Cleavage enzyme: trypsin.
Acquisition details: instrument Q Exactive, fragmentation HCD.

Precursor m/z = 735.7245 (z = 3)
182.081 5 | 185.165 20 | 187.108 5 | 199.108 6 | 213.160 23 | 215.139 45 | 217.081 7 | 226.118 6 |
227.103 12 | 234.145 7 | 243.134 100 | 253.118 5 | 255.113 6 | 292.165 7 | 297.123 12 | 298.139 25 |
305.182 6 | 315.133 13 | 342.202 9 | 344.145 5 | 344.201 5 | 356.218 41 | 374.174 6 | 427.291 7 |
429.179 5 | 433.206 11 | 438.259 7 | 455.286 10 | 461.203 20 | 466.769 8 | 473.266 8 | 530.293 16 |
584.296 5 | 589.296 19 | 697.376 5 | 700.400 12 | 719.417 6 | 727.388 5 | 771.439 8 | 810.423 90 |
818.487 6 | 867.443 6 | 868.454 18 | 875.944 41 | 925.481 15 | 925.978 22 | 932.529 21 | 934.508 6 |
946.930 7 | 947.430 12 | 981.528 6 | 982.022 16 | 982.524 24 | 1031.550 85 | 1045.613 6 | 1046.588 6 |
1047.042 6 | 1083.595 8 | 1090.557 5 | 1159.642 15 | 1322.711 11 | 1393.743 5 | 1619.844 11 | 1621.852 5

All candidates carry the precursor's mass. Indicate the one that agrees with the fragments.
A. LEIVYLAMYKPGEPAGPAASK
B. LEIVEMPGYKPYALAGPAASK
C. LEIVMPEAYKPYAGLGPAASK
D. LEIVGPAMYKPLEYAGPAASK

Option C. Matched b and y ions stand at 10 for A, 13 for B, 20 for C and 10 for D.

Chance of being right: 99%
Peak identities: 185.17: int(IV-CO) | 199.11: int(PE-CO) | 213.16: int(IV) | 215.14: a2 | 226.12: int(GPA) | 227.10: int(PE) | 234.15: y2 | 243.13: b2 | 292.17: int(YK) | 298.14: int(PEA) | 305.18: y3 | 342.20: int(EIV) | 344.20: int(IVM) | 356.22: b3 | 427.29: a4 | 429.18: int(MPEA) | 455.29: b4 | 461.20: int(PEAY) | 473.27: y5 | 530.29: y6 | 589.30: int(PEAYK) | 697.38: y14^2+ | 700.40: y8 | 771.44: y9 | 810.42: y16^2+ | 875.94: y17^2+ | 925.48: y18^2+ | 925.98: y18^2+ isotope | 934.51: y10 | 982.02: y19^2+ | 982.52: y19^2+ isotope | 1031.55: y11 | 1159.64: y12 | 1322.71: y13 | 1393.74: y14 | 1619.84: y16